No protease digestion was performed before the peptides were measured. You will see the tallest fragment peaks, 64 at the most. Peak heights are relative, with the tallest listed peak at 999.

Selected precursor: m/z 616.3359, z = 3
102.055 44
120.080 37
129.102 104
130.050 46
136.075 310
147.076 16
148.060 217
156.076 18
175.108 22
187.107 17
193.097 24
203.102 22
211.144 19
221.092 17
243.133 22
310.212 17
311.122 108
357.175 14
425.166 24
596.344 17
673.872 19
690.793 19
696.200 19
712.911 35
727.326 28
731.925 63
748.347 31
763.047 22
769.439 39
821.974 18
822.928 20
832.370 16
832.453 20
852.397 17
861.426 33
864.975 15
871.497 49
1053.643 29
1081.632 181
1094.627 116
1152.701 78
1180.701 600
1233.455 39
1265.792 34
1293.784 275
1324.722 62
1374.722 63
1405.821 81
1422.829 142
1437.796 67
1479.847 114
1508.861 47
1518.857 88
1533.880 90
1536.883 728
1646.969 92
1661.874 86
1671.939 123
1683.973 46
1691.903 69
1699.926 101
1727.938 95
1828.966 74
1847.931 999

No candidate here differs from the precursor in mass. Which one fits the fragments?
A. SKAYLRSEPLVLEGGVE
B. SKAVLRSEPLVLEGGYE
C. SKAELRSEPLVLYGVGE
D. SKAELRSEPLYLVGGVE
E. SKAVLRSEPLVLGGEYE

Best fit: B
b and y ions that find a matching peak: 2 for A, 11 for B, 3 for C, 2 for D and 8 for E.

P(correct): 99%
Labelled peaks:
  102.055 Imm-E
  130.050 y1-18
  136.075 Imm-Y
  148.060 y1
  193.097 internal GY-28
  211.144 internal PL
  221.092 internal GY
  243.133 internal LE
  310.212 internal PLV
  311.122 y2
  357.175 internal LEGG
  425.166 y4
  748.347 y7-18
  861.426 y8-18
  871.497 b8
  1053.643 a10
  1081.632 b10
  1152.701 a11
  1180.701 b11
  1265.792 a12
  1293.784 b12
  1422.829 b13
  1479.847 b14
  1518.857 b15-18
  1536.883 b15
  1671.939 a16
  1699.926 b16